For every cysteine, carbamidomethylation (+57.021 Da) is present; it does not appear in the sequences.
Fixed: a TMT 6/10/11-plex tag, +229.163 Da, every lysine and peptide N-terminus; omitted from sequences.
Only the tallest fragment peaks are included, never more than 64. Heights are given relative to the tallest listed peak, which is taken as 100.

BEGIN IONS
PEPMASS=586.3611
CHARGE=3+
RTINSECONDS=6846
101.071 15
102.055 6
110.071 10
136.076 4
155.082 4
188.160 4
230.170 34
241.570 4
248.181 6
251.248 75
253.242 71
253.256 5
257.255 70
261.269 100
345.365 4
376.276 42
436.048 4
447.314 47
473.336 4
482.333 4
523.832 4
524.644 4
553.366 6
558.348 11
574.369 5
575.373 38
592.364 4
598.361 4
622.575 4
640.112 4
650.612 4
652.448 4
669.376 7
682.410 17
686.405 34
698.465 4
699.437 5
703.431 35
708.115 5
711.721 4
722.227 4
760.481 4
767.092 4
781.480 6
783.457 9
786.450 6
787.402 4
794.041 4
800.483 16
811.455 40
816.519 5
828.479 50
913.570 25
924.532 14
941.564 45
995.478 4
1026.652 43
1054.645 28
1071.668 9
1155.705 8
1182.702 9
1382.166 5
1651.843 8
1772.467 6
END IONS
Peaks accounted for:
101.07 imm(Q)
102.06 imm(E)
230.17 whole tag
376.28 y1
447.31 y2
482.33 b2-NH3
553.37 b3-NH3
558.35 y3-NH3
575.37 y3
682.41 b4-NH3
686.41 y4-NH3
699.44 b4
703.43 y4
800.48 a5
811.46 b5-NH3
816.52 y5
828.48 b5
913.57 a6
924.53 b6-NH3
941.56 b6
1026.65 a7
1054.65 b7
1182.70 b8
Match: LRAEELLQQAK
Posterior probability: 99%
Alternative assignments: -
Monoisotopic mass: 1756.0613 Da
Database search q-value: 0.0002
Species: Mytilus galloprovincialis
Order taken from the database: L1-E4

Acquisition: The biological material was derived from Mytilus galloprovincialis. Recorded for this sample: run type: fraction series; material: gills; mixed conditions: control, solvent control (acetone) and TDCPP 10 µg/L at 7 and 28 days; extract: high pH reversed-phase peptide fraction; fraction: fraction 6. The digest was prepared with trypsin. Source instrument: LTQ Orbitrap Elite.